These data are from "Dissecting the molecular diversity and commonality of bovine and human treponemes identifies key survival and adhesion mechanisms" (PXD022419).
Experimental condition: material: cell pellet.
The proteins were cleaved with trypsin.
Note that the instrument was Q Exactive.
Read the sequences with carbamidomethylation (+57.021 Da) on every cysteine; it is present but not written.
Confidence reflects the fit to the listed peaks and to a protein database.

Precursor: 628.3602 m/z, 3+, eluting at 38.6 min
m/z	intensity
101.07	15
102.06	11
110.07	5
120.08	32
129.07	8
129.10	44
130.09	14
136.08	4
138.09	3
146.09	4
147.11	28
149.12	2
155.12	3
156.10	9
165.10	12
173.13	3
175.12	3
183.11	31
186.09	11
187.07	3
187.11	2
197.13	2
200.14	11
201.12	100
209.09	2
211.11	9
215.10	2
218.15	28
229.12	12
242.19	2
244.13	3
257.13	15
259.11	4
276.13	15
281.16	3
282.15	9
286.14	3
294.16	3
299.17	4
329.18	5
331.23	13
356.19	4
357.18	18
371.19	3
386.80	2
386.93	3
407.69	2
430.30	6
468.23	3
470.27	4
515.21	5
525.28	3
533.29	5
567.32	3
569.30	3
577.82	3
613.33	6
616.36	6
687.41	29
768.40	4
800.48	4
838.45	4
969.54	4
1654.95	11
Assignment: EVAGQLKDKNIAADVIAK
Confidence: 99%
Precursor mass error: +3.4 ppm; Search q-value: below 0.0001; Order taken from the database: E1-V2, A3-G4, Q5-K9, A13-D14
Annotated peaks:
| m/z | ion |
|---|---|
| 101.07 | immonium Q |
| 102.06 | a1 |
| 129.07 | internal-AG |
| 129.10 | y1-H2O |
| 130.09 | y1-NH3 |
| 147.11 | y1 |
| 186.09 | internal-GQ |
| 187.07 | internal-AD |
| 187.11 | internal-DV-CO |
| 200.14 | y2-H2O |
| 201.12 | a2 |
| 211.11 | b2-H2O |
| 215.10 | internal-DV |
| 218.15 | y2 |
| 229.12 | b2 |
| 242.19 | internal-LK |
| 244.13 | internal-KD |
| 257.13 | internal-AGQ |
| 282.15 | b3-H2O |
| 286.14 | internal-ADV |
| 299.17 | internal-GQL |
| 329.18 | a4 |
| 331.23 | y3 |
| 356.19 | internal-VAGQ |
| 357.18 | b4 |
| 371.19 | internal-IAAD |
| 430.30 | y4 |
| 533.29 | b10-H2O++ |
| 616.36 | y6 |
| 687.41 | y7 |
| 800.48 | y8 |
| 969.54 | b9 |
| 1654.95 | y16 |